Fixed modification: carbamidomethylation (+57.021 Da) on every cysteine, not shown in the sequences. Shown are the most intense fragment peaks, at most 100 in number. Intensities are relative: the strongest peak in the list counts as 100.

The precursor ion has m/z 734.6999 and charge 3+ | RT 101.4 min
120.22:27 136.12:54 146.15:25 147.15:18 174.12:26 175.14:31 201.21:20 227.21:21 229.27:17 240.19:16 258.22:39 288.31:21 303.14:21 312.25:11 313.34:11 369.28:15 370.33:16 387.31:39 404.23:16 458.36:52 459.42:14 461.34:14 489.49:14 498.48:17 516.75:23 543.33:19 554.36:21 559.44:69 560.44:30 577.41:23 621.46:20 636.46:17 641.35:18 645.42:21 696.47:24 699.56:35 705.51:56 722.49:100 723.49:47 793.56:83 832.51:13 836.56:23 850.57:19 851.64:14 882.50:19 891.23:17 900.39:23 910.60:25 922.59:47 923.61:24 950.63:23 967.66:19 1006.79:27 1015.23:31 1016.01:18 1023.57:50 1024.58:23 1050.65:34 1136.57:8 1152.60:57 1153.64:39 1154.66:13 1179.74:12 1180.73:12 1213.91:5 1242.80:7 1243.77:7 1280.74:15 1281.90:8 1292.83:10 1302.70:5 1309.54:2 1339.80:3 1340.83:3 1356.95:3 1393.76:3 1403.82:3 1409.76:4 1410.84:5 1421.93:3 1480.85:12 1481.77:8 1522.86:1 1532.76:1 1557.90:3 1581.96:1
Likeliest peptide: [+42.0106]-METQIHQLEQEAYTAVLR
Chance of being right: 0.99
Chemical formula: C95H152N26O32S; Precursor mass error: -0.4 ppm; Bonds covered: 15 of 17; Observed mass: 2201.078 Da
Assigned peaks:
imm Y 136.12
a1 146.15
b1 174.12
y1 175.14
y2 288.31
b2 303.14
y3-H2O 369.28
y3-NH3 370.33
y3 387.31
b3 404.23
y4 458.36
y4 isotope 459.42
y5 559.44
y5 isotope 560.44
b5 645.42
b11-H2O++ 696.47
b11++ 705.51
y6 722.49
y6 isotope 723.49
y7 793.56
a7 882.50
y15-H2O++ 891.23
y15++ 900.39
b7 910.60
y8 922.59
y8 isotope 923.61
y16++ 950.63
y17++ 1015.23
b8 1023.57
b8 isotope 1024.58
y9 1050.65
b9 1152.60
b9 isotope 1153.64
y10 1179.74
y10 isotope 1180.73
b10 1280.74
b10 isotope 1281.90
y11 1292.83
y12-NH3 1403.82
b11 1409.76
b12 1480.85
b12 isotope 1481.77
y13 1557.90

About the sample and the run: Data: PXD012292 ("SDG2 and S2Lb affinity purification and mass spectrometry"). Source organism: Arabidopsis thaliana. The digestion used trypsin. Spectra from Orbitrap Fusion. MS2 resolution: low (0.5 m/z tolerance).